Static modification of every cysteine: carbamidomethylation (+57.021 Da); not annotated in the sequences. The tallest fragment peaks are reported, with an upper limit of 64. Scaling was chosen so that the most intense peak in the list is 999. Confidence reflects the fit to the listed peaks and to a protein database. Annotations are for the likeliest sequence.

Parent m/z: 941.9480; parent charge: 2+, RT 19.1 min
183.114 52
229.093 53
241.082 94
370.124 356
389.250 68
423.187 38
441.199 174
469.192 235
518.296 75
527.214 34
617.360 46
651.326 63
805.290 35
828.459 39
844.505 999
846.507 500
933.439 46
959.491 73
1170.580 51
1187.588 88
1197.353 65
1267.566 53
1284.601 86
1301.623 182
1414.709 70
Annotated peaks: 229.093: int(NN), 241.082: b2, 370.124: b3, 389.250: y3, 441.199: a4, 469.192: b4, 518.296: y4, 617.360: y5, 933.439: precursor-NH3^2+, 959.491: y8, 1187.588: y10, 1284.601: y11-NH3, 1301.623: y11, 1414.709: y12
Interpretation: (pyro)-QEEVINNNNNNVENKK
Confidence in the match: 0.99
Competing matches: none in contention
Precursor mass error: -0.1 ppm
Explained intensity: 46%
Backbone bonds with an ion: 9 of 15
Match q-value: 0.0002
Neutral mass: 1881.881 Da
Residues whose order the peaks leave open: Q1-E2, N14-K16

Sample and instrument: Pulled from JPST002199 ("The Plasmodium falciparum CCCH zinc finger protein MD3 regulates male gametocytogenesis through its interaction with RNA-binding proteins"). Recorded for this sample: organism: Plasmodium falciparum. The proteins were cleaved with trypsin. Fragmentation method: HCD.